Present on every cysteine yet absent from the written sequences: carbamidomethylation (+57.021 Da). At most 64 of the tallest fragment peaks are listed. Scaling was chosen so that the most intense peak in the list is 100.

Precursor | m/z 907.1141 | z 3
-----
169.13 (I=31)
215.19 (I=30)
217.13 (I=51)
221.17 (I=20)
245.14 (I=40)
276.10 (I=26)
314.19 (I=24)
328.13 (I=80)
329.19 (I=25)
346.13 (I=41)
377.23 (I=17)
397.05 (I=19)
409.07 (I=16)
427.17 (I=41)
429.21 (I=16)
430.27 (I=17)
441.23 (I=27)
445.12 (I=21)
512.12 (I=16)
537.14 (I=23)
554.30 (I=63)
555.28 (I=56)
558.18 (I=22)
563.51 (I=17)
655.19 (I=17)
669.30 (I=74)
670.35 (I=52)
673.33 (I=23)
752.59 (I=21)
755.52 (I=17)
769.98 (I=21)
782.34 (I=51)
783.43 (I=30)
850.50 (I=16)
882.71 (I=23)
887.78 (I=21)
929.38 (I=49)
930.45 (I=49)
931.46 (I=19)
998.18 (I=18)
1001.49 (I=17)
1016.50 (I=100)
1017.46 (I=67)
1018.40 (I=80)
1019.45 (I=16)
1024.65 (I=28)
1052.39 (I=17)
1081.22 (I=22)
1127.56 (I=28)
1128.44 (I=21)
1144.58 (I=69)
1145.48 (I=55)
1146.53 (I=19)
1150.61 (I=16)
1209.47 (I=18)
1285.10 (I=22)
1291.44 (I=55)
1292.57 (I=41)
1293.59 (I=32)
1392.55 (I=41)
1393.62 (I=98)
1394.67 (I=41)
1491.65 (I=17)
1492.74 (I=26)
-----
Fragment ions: 276.10: y2, 554.30: y4, 669.30: y5, 782.34: y6, 929.38: y7, 1016.50: y8, 1144.58: y9, 1291.44: y10, 1392.55: y11, 1491.65: y12, 1081.22: y19(2+), 245.14: b2, 346.13: b3, 558.18: b5, 673.33: b6, 537.14: y4-NH3, 1127.56: y9-NH3, 328.13: b3-H2O, 441.23: b4-H2O, 217.13: a2, 783.43: y6 M+1, 1017.46: y8 M+1, 1128.44: y9-NH3 M+1, 1145.48: y9 M+1, 1292.57: y10 M+1
Sequence: IMTLVDPNGQGTVTFQSFIDFMTR via the M+1 peak 0.85
Modified residues: none | Chemical formula: C121H188N30O37S2 | Theoretical neutral mass: 2717.3193 Da | Cleavages seen: 14 of 23 | Protein match: Alpha-actinin-2 (ACTN2, P35609) | Residues: 797-820 | Taxon: Homo sapiens | Stretches of unproven order: I1-M2, L4-V5, P7-T12, F21-M22, T23-R24

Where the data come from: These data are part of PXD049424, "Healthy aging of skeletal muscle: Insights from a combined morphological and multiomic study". Sample source (organism): Homo sapiens. Recorded for this sample: material: skeletal muscle biopsy; clinical group: healthy (no neuromuscular disorder); extract: whole tissue protein lysate, tryptic digest. Proteins were cut into peptides with trypsin. Note that the data were acquired on Orbitrap Fusion Lumos with HCD fragmentation. MS2 resolution: low (0.5 m/z tolerance).